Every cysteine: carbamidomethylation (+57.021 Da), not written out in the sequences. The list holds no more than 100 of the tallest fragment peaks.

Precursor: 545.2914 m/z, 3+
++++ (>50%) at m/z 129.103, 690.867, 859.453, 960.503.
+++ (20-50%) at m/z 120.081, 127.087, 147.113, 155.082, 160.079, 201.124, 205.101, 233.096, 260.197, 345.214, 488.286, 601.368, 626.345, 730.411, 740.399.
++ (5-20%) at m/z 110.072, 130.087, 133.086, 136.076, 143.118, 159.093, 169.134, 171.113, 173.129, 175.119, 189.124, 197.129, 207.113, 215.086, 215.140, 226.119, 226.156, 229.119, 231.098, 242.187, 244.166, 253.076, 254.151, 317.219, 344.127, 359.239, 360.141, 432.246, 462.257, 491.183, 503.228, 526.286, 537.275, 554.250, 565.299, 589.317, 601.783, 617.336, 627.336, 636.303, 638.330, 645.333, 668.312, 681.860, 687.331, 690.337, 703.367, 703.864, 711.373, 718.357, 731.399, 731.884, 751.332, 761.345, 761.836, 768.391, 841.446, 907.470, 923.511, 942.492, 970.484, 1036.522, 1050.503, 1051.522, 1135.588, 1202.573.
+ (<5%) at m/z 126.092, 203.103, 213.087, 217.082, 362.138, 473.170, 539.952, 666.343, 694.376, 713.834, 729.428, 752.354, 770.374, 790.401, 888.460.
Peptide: GPVESLQGHLRDPTK (confidence 0.90)
Molecular formula: C70H116N22O23
Matched intensity: 34%
Backbone bonds with an ion: 9 of 14
From protein: Lethal(2) giant larvae protein homolog 1 (LLGL1, Q15334)
Species: Homo sapiens
Observed mass: 1632.852 Da
Ions assigned: y1-18 129.103, y12(2+) 690.867, b2 155.082, y13(2+) 740.399, y11(2+) 626.345, a2 127.087, y3 345.214, y1 147.113, y1-17 130.087, y9(2+) 526.286, b12(2+) 645.333, b3 254.151, a3 226.156, y13-17(2+) 731.884, y8(2+) 462.257, y12-18(2+) 681.860, y8 923.511, immonium H 110.072, b6-18 565.299, y13-18(2+) 731.399, b8 768.391, b7 711.373, y11-18(2+) 617.336, y6 729.428

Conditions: organism=Homo sapiens. Fragmentation was done with HCD.